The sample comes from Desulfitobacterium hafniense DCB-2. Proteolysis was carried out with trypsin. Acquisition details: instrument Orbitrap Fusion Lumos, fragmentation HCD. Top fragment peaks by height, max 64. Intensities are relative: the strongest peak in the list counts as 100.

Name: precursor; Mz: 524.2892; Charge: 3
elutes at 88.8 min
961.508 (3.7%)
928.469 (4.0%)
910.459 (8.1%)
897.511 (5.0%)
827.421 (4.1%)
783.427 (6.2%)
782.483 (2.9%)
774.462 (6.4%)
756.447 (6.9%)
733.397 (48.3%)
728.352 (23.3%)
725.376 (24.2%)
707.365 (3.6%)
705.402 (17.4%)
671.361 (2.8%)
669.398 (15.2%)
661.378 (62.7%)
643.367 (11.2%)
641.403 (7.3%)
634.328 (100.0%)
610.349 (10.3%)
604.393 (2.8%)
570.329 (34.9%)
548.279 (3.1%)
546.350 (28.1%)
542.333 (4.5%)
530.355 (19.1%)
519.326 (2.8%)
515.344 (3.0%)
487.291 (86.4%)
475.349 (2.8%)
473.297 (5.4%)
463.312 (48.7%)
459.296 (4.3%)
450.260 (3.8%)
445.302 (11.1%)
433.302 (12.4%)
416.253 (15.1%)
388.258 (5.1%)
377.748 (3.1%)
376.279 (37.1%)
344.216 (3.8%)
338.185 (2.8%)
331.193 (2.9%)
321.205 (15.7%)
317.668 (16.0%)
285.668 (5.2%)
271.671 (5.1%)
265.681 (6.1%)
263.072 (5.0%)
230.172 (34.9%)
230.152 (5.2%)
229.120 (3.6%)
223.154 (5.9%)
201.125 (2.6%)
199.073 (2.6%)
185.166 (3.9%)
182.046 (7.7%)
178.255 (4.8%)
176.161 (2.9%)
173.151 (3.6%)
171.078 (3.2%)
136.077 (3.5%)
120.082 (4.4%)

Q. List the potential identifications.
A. (+229.16)-WAM(+15.99)VIDM(+15.99)SK(+229.16)
Conf.: high

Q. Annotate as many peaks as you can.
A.
internal-ID-CO	201.13
y_2-H2O++	223.15
internal-ID	229.12
cleaved tag	230.17
internal-DM(+15.99)	263.07
y_1+	376.28
a_1+	388.26
b_1+	416.25
y_2-H2O+	445.30
a_2+	459.30
y_2+	463.31
b_2+	487.29
y_3-CH4SO+	546.35
b_3-CH4SO+	570.33
y_3+	610.35
b_3+	634.33
y_4-CH4SO+	661.38
b_4-CH4SO+	669.40
a_4+	705.40
y_4-H2O+	707.37
y_4+	725.38
b_4+	733.40
y_5-CH4SO+	774.46
b_5-CH4SO+	782.48
b_6-CH4SO+	897.51
b_6+	961.51
Probable second peptide in the scan: (+229.16)-GYYDVTLPGK(+229.16) [z=3] - y_2+ 433.30, b_2+ 450.26, y_3+ 530.36, b_4+ 728.35, b_5+ 827.42, b_6+ 928.47